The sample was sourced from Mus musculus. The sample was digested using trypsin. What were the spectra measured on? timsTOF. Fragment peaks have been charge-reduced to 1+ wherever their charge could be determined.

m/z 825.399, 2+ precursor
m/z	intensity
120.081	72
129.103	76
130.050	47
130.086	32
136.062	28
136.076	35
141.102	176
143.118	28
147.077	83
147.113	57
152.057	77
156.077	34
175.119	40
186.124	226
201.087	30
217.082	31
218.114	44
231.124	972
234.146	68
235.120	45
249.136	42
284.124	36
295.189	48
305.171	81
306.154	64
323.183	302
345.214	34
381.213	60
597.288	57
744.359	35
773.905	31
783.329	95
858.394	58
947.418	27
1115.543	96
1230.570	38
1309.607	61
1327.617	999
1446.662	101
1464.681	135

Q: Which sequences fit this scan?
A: {"[Carbamidomethyl]-KHPDSSVNFAEFSK": "85%"}

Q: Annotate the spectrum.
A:
ion	m/z
y12	1327.617
b2	323.183
b1	186.124
y13	1464.681
y13-H2O	1446.662
y10	1115.543
b2-H2O	305.171
y1-H2O	129.103
immonium F	120.081
y2	234.146
b2-NH3	306.154
y12-H2O	1309.607
y3	381.213
y1	147.113
a2	295.189
HP internal	235.120
y11	1230.570
y1-NH3	130.086
AE internal	201.087

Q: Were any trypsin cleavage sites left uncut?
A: 1 (after K1).

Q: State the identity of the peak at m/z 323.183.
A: You are looking at b2 at m/z 323.183, which corresponds to the first 2 residues (KH), charge 1+.

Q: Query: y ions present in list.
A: y1, y2, y3, y10, y11, y12 and y13.